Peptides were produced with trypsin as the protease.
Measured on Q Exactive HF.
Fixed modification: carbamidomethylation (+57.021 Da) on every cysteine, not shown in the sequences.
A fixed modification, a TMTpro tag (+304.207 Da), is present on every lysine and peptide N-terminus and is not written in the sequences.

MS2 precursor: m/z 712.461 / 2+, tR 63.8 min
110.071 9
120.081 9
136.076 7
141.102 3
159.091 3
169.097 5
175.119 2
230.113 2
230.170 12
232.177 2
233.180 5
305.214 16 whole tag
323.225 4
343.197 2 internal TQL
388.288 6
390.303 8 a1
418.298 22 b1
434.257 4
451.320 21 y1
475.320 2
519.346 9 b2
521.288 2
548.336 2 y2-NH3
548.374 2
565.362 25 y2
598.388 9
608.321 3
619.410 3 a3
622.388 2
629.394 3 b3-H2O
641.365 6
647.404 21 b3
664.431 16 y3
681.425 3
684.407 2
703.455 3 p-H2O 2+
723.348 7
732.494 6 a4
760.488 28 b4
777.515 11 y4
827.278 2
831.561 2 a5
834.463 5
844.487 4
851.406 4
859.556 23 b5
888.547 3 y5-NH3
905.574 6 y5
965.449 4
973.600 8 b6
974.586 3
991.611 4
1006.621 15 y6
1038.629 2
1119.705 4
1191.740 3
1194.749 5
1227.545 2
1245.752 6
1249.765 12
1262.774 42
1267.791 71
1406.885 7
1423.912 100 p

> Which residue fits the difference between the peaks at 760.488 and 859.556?
The gap amounts to 99.068; the matching residue is valine (V) at residue mass 99.068.

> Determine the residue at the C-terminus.
Lysine (K)

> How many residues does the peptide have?
The peptide is 7 residues long.

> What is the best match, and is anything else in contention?
LTQLVNK (confident)

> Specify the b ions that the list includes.
b1, b2, b3, b4, b5 and b6.